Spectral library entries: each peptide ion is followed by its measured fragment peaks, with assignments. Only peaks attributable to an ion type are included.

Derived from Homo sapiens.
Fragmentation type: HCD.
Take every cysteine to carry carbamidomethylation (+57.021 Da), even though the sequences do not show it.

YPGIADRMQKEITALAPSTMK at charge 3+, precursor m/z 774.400
    (101.07) 13 [imm. Q]
    (102.06) 11 [imm. E]
    (129.10) 100 [y1-H2O]
    (130.09) 12 [y1-NH3]
    (136.08) 87 [imm. Y]
    (147.11) 26 [y1]
    (278.15) 9 [y2]
    (379.20) 9 [y3]
    (563.29) 81 [y5]
    (634.32) 27 [y6]
    (747.40) 14 [y7]
    (818.45) 17 [y8]
    (919.49) 34 [y9]
    (1032.58) 16 [y10]
    (1161.61) 11 [y11]
How sure: probable, 90%

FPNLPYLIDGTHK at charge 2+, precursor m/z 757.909
    (110.07) 8 [imm. H]
    (120.08) 13 [imm. F]
    (136.08) 6 [imm. Y]
    (147.11) 5 [y1]
    (212.10) 37 [int. PN]
    (217.13) 14 [a2]
    (233.13) 6 [int. PY-CO]
    (245.13) 18 [b2]
    (261.12) 8 [int. PY]
    (266.16) 3 [y2-H2O]
    (284.17) 10 [y2]
    (325.19) 32 [int. PNL]
    (359.17) 37 [b3]
    (374.21) 7 [int. LPY]
    (424.23) 5 [y4-H2O]
    (442.24) 21 [y4]
    (444.26) 35 [a4]
    (472.26) 23 [b4]
    (522.28) 7 [y9^2+]
    (557.27) 18 [y5]
    (670.36) 9 [y6]
    (684.37) 10 [y12^2+]
    (783.44) 7 [y7]
    (946.50) 9 [y8]
    (1025.54) 10 [y9-H2O]
    (1026.54) 12 [y9-H2O isotope]
    (1043.56) 100 [y9]
    (1156.65) 6 [y10]
    (1157.64) 8 [y10 isotope]
    (1270.69) 12 [y11]
    (1271.69) 13 [y11 isotope]
How sure: secure, 99%